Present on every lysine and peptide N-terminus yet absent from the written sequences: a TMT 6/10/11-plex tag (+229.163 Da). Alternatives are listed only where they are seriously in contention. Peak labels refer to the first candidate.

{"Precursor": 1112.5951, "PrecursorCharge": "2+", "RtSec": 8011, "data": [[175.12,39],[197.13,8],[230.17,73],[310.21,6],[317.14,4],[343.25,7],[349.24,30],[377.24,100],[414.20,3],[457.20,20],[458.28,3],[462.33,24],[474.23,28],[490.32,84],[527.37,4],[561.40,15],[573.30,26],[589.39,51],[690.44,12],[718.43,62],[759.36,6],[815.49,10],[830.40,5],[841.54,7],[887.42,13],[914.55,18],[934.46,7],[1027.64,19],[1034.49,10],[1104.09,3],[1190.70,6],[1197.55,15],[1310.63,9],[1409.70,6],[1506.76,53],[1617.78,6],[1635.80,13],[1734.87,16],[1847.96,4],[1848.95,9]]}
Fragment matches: {"y1": 175.12, "y4": 474.23, "y5": 573.30, "y7": 759.36, "y8": 830.40, "y9": 887.42, "y10": 1034.49, "y11": 1197.55, "y12": 1310.63, "y13": 1409.70, "y14": 1506.76, "y15": 1635.80, "y16": 1734.87, "y17": 1847.96, "b1": 377.24, "b2": 490.32, "b3": 589.39, "b4": 718.43, "b5": 815.49, "b6": 914.55, "b7": 1027.64, "b8": 1190.70, "y4-NH3": 457.20, "y15-H2O": 1617.78, "a1": 349.24, "a2": 462.33, "a3": 561.40, "a4": 690.44, "int PV": 197.13, "int PVI": 310.21, "tag ion": 230.17}
Putative IDs:
* FIVEPVIYFGAGEVPSDR - very high, 99%
PTMs: only the fixed ones; Formula: C102[13C]4H159N22[15N]O29; Calculated monoisotopic mass: 2223.1779 Da; Mass error: -1.0 ppm; Matched intensity: 94%; Bonds covered: 14 of 17; From protein: Glutathione S transferase E11, isoform A (GstE11, Q7JVZ8); Protein positions: 116-133; Measured neutral mass: 2223.176 Da

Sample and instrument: The sample derives from Drosophila melanogaster. Sample details: run type: fraction series; strain: w1118; material: thorax (skeletal muscle), male; mixed conditions: age 1 week and 8 weeks; fraction: 6. Proteins were proteolysed with trypsin. The mass spectrometer used was Orbitrap Fusion, with HCD as the fragmentation method.